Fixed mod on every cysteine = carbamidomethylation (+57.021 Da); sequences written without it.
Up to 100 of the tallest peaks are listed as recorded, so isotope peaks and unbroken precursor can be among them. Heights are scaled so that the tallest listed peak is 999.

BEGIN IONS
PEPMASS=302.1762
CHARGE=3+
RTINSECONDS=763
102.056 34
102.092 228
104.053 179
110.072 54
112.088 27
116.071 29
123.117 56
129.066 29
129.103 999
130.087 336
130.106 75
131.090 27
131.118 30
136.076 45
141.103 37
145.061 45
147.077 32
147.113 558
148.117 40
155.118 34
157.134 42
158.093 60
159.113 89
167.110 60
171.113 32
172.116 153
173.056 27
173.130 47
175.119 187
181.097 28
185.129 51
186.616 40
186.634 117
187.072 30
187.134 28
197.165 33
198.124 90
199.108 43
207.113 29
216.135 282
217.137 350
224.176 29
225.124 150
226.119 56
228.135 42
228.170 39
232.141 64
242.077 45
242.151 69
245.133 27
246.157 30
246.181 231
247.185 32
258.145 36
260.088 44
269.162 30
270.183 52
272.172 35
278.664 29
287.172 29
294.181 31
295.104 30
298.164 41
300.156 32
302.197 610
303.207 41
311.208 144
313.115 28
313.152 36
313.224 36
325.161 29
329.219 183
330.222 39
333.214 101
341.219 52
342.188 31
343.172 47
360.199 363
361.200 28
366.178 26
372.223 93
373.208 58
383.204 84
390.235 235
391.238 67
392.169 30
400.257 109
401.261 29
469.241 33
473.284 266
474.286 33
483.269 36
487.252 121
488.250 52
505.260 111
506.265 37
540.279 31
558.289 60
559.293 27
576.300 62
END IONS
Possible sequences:
- SKIADGSVK, 99%
Modifications: none; Elemental formula: C38H69N11O14; Matched intensity: 49%; Backbone bonds with an ion: 7 of 8; Observed mass: 903.507 Da
Annotation: 147.113 y1 | 246.181 y2 | 333.214 y3 | 167.110 y3^2 | 390.235 y4 | 505.260 y5 | 576.300 y6 | 216.135 b2 | 329.219 b3 | 400.257 b4 | 258.145 b5^2 | 129.103 y1-H2O | 130.087 y1-NH3 | 228.170 y2-H2O | 372.223 y4-H2O | 373.208 y4-NH3 | 186.616 y4-H2O^2 | 487.252 y5-H2O | 558.289 y6-H2O | 198.124 b2-H2O | 199.108 b2-NH3 | 311.208 b3-H2O | 242.077 DGS-H2O internal | 260.088 DGS internal | 300.156 IAD internal | 313.224 KIA internal | 130.106 y1-H2O+i | 131.090 y1-NH3+i | 148.117 y1+i | 247.185 y2+i | 330.222 b3+i | 391.238 y4+i | 401.261 b4+i | 506.265 y5+i | 559.293 y6-H2O+i

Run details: The sample analysed here came from Homo sapiens. Sample conditions: method: Q Exactive, LC-MS/MS. Enzymatic digestion was performed using trypsin. Fragmentation used: HCD.